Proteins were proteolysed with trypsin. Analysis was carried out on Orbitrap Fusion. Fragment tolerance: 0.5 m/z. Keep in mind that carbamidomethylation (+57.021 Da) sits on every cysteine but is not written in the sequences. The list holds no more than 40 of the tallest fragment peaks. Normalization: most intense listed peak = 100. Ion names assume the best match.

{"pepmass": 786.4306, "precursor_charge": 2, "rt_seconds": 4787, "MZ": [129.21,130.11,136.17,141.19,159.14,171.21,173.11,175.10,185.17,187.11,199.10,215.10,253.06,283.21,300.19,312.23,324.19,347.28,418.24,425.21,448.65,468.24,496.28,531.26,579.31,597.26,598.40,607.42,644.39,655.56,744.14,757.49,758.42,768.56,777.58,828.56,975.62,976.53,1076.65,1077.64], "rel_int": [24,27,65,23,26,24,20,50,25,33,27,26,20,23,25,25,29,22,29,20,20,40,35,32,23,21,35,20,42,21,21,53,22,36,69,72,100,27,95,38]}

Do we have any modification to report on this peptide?
The answer is no.

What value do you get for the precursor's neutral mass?
Result 1570.847 Da; calc: (m/z − 1.00728) × 2.

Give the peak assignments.
y1 175.10, y3 347.28, y4 418.24, y5 531.26, y6 644.39, y7 757.49, y8 828.56, y9 975.62, y10 1076.65, y11²⁺ 607.42, b2 173.11, b5 496.28, b6 597.26, b6-H2O 579.31, a5 468.24, precursor-H2O²⁺ 777.58, y7 isotope 758.42, y9 isotope 976.53, y10 isotope 1077.64

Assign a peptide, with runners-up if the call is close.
{"ATADHTFALILAATR": 0.99}

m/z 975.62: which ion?
The ion observed at m/z 975.62 is y9. It represents the last 9 residues (FALILAATR), charge 1+.

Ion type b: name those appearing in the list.
b2, b5 and b6.